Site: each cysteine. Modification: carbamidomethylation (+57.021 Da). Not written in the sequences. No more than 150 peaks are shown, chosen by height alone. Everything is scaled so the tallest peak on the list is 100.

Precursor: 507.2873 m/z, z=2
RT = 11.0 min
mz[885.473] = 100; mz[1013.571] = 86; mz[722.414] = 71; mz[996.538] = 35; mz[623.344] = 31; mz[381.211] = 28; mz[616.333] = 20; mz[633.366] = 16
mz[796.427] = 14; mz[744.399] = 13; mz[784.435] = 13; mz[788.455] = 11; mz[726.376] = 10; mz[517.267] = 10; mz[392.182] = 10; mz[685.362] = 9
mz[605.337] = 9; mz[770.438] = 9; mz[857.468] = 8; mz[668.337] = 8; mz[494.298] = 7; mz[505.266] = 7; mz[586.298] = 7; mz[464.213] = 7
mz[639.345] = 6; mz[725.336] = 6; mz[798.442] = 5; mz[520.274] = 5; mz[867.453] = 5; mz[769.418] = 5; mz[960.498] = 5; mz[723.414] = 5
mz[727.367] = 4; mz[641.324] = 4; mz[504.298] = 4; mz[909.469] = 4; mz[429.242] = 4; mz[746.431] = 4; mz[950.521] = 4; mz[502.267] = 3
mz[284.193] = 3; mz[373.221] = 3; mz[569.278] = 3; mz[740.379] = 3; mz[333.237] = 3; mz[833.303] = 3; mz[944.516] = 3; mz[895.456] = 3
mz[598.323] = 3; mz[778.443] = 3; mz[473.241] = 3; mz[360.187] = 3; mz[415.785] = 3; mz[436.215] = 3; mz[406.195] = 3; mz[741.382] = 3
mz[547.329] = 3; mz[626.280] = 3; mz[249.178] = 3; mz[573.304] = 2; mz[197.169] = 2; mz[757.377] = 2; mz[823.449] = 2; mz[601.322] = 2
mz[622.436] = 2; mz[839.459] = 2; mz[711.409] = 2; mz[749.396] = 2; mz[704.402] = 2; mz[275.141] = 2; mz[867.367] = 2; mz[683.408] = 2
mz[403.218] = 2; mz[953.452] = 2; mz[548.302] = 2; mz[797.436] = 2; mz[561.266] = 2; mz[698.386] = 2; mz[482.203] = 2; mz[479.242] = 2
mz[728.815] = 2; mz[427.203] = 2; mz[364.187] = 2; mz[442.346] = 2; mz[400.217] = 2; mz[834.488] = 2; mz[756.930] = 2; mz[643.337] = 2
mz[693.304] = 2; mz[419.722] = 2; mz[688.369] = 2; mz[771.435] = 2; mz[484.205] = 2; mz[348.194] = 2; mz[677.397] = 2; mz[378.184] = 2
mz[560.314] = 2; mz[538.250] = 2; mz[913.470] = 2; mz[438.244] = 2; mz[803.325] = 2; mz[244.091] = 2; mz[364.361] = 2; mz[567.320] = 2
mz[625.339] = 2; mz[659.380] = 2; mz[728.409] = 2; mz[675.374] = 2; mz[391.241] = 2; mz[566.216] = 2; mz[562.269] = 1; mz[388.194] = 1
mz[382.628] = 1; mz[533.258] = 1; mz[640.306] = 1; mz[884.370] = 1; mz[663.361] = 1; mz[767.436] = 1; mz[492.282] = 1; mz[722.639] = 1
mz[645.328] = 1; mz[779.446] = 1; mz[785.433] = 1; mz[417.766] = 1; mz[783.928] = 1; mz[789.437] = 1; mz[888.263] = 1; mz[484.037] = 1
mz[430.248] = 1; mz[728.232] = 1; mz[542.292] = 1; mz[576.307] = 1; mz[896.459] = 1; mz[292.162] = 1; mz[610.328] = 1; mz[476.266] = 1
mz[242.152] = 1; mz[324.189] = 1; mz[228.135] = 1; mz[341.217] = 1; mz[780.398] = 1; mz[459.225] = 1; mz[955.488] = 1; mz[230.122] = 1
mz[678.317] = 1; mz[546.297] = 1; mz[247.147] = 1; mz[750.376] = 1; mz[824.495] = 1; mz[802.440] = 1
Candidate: KYVELYAK
Match probability: 99%
Modified residues: none; Theoretical neutral mass: 1012.5593 Da; Precursor mass error: +0.7 ppm; Bond coverage: 7 of 7; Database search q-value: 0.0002; Neutral mass: 1012.560 Da; Residues the ladder does not order: none
Explained peaks:
mz,ion
381.21,y3 +YAK
494.30,y4 +L
623.34,y5 +E
722.41,y6 +V
885.47,y7 +Y
292.16,b2 +KY
391.24,b3 +V
520.27,b4 +E
633.37,b5 +L
796.43,b6 +Y
867.45,b7 +A
364.19,y3-NH3
605.34,y5-H2O
704.40,y6-H2O
275.14,b2-NH3
373.22,b3-H2O
502.27,b4-H2O
616.33,b5-NH3
492.28,a4
1013.57,p
348.19,LYA internal
392.18,YVE internal
406.20,ELY internal
505.27,YVEL internal
723.41,y6 isotope
797.44,b6 isotope

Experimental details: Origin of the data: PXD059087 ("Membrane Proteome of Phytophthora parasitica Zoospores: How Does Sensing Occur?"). The sample originates from Phytophthora nicotianae. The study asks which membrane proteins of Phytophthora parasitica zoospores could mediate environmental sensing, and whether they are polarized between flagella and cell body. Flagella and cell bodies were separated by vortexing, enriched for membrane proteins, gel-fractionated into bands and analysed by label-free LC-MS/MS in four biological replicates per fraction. The sample: material: zoospore flagella membrane fraction; time: zoospore stage; medium: V8 liquid medium, then 2% water agar for 7 days, zoospores released in water; extract: membrane-enriched (Mem-PER), SDS-PAGE gel band in-gel tryptic digest. Digestion: trypsin. Measured on timsTOF Pro.